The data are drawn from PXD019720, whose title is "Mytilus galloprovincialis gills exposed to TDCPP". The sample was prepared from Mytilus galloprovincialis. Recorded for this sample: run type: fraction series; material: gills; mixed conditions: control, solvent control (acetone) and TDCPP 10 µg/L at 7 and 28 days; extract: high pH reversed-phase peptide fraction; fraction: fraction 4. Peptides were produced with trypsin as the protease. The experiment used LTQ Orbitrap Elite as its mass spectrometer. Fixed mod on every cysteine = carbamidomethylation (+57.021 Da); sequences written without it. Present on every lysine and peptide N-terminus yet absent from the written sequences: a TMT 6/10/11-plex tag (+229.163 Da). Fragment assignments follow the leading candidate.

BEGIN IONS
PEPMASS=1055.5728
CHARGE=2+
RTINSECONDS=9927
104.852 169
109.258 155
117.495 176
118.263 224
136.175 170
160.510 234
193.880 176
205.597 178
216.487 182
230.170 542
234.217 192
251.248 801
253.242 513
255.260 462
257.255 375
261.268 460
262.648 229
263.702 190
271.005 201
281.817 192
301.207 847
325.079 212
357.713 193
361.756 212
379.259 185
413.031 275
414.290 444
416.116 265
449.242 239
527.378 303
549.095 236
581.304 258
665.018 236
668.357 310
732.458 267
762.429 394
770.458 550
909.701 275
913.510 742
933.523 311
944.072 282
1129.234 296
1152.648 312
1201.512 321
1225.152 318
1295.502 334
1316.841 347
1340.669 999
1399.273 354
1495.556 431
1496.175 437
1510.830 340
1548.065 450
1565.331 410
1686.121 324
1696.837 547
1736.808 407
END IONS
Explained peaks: [(913.510, "y8"), (1340.669, "y11 +YYT"), (1696.837, "y14 +LQD"), (301.207, "b1 +A"), (414.290, "b2 +I"), (527.378, "b3 +L"), (770.458, "b5 +QD"), (933.523, "b6 +Y"), (668.357, "internal PTIINE"), (230.170, "whole tag")]
Top candidate: AILQDYYTPTIINEAR
Estimated probability: 90%
Molecular formula: C93[13C]4H153N22[15N]O29; Precursor mass error: +0.1 ppm; Intensity explained: 29%; Protein match: Dynein axonemal heavy chain 7 (MGAL_10B016039, A0A8B6FCI2); Position in protein: 3639-3654; Protein's organism: Mytilus galloprovincialis; Residues whose order the peaks leave open: Q4-D5, Y7-T8, P9-R16